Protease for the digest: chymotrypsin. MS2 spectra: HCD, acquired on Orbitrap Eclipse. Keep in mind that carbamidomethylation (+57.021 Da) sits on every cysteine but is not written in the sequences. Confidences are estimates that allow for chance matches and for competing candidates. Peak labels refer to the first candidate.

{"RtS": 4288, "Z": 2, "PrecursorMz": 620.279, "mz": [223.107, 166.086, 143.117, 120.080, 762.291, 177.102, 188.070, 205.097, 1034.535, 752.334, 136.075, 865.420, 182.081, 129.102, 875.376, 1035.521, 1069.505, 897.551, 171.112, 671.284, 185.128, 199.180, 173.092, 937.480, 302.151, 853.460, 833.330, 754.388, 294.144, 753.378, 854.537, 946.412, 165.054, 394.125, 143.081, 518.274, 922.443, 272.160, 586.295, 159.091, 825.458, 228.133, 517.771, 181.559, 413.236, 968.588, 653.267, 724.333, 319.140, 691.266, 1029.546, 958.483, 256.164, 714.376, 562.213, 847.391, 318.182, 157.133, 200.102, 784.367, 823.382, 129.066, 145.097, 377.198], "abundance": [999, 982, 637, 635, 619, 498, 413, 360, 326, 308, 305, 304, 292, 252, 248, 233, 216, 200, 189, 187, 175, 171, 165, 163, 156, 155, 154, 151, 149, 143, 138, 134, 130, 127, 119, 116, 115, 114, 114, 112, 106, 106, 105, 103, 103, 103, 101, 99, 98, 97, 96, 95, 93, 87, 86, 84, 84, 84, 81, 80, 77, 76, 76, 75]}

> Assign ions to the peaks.
166.086 y1 +F, 223.107 y2 +G, 294.144 y3 +A, 185.128 b2 +IA, 256.164 b3 +A, 762.291 b7, 875.376 b8 +I, 946.412 b9 +A, 205.097 y2-H2O, 157.133 a2, 200.102 internal AAG, 120.080 imm. F

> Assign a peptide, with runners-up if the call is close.
IAAECGCIAAGF, probability 99%

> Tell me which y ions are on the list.
y1, y2 and y3.

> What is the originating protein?
Membrane-bound acylglycerophosphatidylinositol O-acyltransferase MBOAT7 (MBOAT7, Q96N66), residues 250 to 261.

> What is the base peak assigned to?
m/z 223.107 is assigned as y2, that is, the last 2 residues (GF), charge 1+.

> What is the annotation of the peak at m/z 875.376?
The annotation at m/z 875.376 is b8, which stands for the first 8 residues (IAAECGCI), charge 1+.